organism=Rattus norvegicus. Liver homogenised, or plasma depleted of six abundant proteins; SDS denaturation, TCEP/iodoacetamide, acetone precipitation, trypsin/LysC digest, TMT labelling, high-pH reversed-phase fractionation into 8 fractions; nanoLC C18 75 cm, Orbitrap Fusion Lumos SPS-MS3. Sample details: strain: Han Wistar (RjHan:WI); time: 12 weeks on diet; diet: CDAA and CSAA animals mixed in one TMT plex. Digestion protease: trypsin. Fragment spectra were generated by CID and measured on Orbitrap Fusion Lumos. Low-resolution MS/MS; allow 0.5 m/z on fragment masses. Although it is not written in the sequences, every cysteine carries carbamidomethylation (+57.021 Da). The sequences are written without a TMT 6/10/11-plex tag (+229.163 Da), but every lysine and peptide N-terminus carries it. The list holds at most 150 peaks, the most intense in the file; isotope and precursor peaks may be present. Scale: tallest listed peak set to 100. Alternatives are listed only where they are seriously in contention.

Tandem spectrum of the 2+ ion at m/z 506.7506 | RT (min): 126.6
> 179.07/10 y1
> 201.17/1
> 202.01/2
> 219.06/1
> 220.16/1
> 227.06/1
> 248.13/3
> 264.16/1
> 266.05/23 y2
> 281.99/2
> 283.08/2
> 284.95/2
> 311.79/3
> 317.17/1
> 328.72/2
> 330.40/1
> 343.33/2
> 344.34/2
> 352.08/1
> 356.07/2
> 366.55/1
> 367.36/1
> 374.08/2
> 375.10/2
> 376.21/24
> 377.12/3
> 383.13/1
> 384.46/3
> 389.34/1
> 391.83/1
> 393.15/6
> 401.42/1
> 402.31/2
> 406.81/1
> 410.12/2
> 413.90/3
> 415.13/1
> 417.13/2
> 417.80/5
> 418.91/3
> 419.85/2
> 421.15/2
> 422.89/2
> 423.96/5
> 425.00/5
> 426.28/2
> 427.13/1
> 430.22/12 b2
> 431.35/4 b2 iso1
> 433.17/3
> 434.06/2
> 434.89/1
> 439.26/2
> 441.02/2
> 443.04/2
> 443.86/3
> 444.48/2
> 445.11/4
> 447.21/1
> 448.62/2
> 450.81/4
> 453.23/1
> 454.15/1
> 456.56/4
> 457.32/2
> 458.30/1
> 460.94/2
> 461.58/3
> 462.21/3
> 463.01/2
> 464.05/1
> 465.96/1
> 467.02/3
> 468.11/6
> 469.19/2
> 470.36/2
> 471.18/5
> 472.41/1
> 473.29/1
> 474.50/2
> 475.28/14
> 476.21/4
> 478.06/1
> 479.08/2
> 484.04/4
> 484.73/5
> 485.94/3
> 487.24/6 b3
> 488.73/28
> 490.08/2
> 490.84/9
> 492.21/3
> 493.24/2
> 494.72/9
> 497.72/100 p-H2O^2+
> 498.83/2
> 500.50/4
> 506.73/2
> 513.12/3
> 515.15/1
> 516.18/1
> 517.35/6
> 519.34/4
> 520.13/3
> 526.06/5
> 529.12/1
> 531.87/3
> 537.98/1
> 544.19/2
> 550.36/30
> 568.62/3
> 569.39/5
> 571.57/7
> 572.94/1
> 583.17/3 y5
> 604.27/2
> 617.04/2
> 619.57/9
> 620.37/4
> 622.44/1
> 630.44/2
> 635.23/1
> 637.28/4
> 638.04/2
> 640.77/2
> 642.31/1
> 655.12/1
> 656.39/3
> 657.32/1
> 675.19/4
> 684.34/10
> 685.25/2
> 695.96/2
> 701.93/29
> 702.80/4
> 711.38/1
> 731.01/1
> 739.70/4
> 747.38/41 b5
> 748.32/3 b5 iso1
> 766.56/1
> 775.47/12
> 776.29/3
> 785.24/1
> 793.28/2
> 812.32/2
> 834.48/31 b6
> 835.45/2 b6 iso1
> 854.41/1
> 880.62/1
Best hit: SLGPYSC
Assignment confidence: 90%
Mods: only the fixed ones; Calculated mass: 1011.4898 Da; Precursor error: -3.1 ppm; Bonds covered: 4 of 6; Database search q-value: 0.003; Protein match: Hemopexin (Hpx, P20059); Residues: 410-416; Neutral mass: 1011.487 Da; Termini: one end was not made by the enzyme; Stretches of unproven order: S1-L2, P4-Y5